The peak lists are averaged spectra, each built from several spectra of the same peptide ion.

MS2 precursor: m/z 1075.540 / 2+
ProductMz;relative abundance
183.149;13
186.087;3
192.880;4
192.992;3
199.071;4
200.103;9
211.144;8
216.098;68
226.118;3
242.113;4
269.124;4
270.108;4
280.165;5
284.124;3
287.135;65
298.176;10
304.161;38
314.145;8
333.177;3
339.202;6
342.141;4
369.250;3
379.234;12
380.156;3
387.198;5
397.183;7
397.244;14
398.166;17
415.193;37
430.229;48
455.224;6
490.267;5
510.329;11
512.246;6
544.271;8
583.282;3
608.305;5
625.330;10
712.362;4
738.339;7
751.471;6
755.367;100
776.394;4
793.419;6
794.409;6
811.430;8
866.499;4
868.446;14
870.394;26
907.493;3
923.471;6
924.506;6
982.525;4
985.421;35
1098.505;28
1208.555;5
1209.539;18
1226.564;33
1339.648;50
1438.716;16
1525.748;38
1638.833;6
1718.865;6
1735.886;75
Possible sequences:
* TNAQPISVIQIDDPNNPGEK (99%)
Modified residues: none | Calculated monoisotopic mass: 2149.0651 Da | Share of listed intensity explained: 90%
Fragment ions: 183.149 [PI-CO internal]; 186.087 [NA internal]; 199.071 [b2-NH3]; 200.103 [AQ internal]; 211.144 [PI internal]; 216.098 [b2]; 226.118 [QP internal]; 269.124 [b3-H2O]; 270.108 [b3-NH3]; 280.165 [PIS-H2O internal]; 284.124 [PGE internal]; 287.135 [b3]; 298.176 [PIS internal]; 314.145 [NAQ internal]; 333.177 [y3]; 339.202 [QPI internal]; 387.198 [a4]; 397.183 [b4-H2O]; 397.244 [PISV internal]; 398.166 [b4-NH3]; 415.193 [b4]; 430.229 [y4]; 510.329 [PISVI internal]; 512.246 [b5]; 544.271 [y5]; 608.305 [b6-NH3]; 625.330 [b6]; 712.362 [b7]; 738.339 [y7-NH3]; 755.367 [y7]; 793.419 [b8-H2O]; 794.409 [b8-NH3]; 811.430 [b8]; 868.446 [y16^2]; 870.394 [y8]; 907.493 [b9-NH3]; 923.471 [y17-H2O^2]; 924.506 [b9]; 985.421 [y9]; 1098.505 [y10]; 1208.555 [y11-H2O]; 1209.539 [y11-NH3]; 1226.564 [y11]; 1339.648 [y12]; 1438.716 [y13]; 1525.748 [y14]; 1638.833 [y15]; 1718.865 [y16-NH3]; 1735.886 [y16]

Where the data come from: The analysed material came from Escherichia coli. Fragmentation technique: HCD.